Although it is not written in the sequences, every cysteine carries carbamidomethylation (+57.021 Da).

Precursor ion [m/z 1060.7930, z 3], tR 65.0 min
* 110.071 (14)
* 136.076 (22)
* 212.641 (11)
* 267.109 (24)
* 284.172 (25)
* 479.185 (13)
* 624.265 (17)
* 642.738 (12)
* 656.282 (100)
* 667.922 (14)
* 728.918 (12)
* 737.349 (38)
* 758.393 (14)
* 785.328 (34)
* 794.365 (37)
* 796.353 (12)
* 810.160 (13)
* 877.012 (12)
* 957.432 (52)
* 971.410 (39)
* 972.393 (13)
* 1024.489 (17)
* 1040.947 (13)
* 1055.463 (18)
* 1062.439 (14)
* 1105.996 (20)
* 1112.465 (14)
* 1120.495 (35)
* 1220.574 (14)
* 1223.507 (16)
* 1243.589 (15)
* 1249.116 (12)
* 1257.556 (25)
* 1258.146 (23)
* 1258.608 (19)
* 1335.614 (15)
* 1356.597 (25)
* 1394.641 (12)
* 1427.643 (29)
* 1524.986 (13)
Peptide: HEEDLLGYYVDCCVAGTNLWEPCN[+0.9840]HK (confident, 99%)
Molecular formula: C137H198N36O46S3 | Theoretical neutral mass: 3179.3423 Da | Precursor error: +4.7 ppm | Explained intensity: 60% | Bonds covered: 13 of 25 | Organism: Homo sapiens | Precursor neutral mass: 3179.357 Da | Residues the ladder does not order: H1-E2, E3-D4, V10-V14, G16-L19, P22-N24, H25-K26
Peak assignments: y(2) 284.172, y(5) 656.282, y(6) 785.328, y(7) 971.410, y(11) 1356.597, y(12) 1427.643, y(18)++ 1112.465, y(22)++ 1335.614, b(2) 267.109, b(5) 624.265, b(6) 737.349, b(7) 794.365, b(8) 957.432, b(9) 1120.495, y(16)-H2O++ 972.393, H immonium 110.071, Y immonium 136.076

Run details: Taxonomy: Homo sapiens. The sample: clinical group: histologically normal; time: adult; material: heart; extract: basic reversed-phase peptide fractionation; method: basic reversed-phase fractionation, LTQ Orbitrap Velos; fraction: 08. The enzyme used for digestion was trypsin. Ions fragmented via HCD.